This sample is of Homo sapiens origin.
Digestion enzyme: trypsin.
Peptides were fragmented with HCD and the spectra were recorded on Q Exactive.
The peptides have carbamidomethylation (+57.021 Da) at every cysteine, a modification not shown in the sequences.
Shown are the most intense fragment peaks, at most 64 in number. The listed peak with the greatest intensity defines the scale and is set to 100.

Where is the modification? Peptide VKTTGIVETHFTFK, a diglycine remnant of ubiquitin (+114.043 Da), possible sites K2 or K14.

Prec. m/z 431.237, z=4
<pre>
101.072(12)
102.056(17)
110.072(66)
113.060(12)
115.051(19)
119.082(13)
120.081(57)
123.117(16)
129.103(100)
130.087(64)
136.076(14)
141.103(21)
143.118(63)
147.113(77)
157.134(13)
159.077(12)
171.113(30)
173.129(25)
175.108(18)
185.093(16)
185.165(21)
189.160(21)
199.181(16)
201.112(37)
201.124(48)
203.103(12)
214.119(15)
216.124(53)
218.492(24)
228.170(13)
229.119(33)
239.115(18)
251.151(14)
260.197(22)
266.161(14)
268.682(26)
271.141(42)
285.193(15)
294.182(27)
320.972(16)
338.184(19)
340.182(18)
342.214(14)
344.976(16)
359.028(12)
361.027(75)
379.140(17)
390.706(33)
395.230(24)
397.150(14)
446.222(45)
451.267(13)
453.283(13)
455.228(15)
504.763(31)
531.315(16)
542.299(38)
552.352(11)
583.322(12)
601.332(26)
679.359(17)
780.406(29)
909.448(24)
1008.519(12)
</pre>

The evidence from y1+ at 147.113, y6++ at 390.706 and y4+ at 542.299 fits K2 and not K14. Result: site K2, VK(+114.04)TTGIVETHFTFK.

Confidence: confident
Peaks accounted for:
y1+	147.113
y2+	294.182
y3+	395.230
y4+	542.299
y5+	679.359
y5++	340.182
y6+	780.406
y6++	390.706
y7+	909.448
y7++	455.228
y8+	1008.519
y8++	504.763
b2+	342.214
b5+	601.332
y1-H2O+	129.103
y1-NH3+	130.087
y7-H2O++	446.222
b5-H2O+	583.322
imm(E)	102.056
imm(H)	110.072
imm(F)	120.081